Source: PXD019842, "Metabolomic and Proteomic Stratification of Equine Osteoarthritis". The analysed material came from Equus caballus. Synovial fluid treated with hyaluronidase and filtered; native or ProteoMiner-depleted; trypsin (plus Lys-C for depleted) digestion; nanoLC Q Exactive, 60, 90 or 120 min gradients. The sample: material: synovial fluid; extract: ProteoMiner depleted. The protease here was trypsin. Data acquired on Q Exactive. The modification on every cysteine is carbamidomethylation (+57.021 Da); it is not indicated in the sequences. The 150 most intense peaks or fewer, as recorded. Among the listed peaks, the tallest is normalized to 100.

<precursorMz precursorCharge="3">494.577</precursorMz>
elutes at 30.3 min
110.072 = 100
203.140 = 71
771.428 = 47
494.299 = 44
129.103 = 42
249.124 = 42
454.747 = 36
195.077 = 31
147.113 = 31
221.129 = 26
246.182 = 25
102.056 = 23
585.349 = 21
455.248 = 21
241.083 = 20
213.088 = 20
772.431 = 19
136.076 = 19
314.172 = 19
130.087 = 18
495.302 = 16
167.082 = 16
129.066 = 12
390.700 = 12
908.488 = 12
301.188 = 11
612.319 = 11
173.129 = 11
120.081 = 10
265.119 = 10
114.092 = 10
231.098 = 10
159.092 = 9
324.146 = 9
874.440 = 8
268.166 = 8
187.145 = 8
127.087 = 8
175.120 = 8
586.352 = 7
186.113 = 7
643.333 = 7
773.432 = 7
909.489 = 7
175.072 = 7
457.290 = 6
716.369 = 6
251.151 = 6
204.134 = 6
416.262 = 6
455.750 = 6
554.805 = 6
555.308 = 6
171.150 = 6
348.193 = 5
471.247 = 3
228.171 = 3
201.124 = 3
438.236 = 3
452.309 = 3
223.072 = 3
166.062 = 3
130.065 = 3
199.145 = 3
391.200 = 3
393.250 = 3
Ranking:
1. EEDSIHWQRPGK (0.99)
Monoisotopic mass: 1480.7059 Da
Explained intensity: 51%
Bonds covered: 9 of 11
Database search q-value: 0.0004
Protein match: Pregnancy zone protein (LOC100061763, F6REX3)
Location: 1182-1193
Organism: Equus caballus
Measured neutral mass: 1480.709 Da
Order not fixed by the main ion series: S4-I5
Assigned peaks: 102.056: a1, 110.072: Imm-H, 129.103: y1-H2O, 130.087: y1-NH3, 147.113: y1, 159.092: Imm-W, 173.129: internal-SI-CO, 201.124: internal-SI, 204.134: y2, 231.098: a2, 241.083: b2-H2O, 251.151: internal-IH, 301.188: y3, 324.146: internal-HW, 454.747: y7++, 455.248: y7++ 13C, 455.750: y7++ 13C2, 457.290: y4, 471.247: internal-WQR, 554.805: y9++, 555.308: y9++ 13C, 585.349: y5, 586.352: y5 13C, 612.319: y10++, 771.428: y6, 772.431: y6 13C, 773.432: y6 13C2, 908.488: y7, 909.489: y7 13C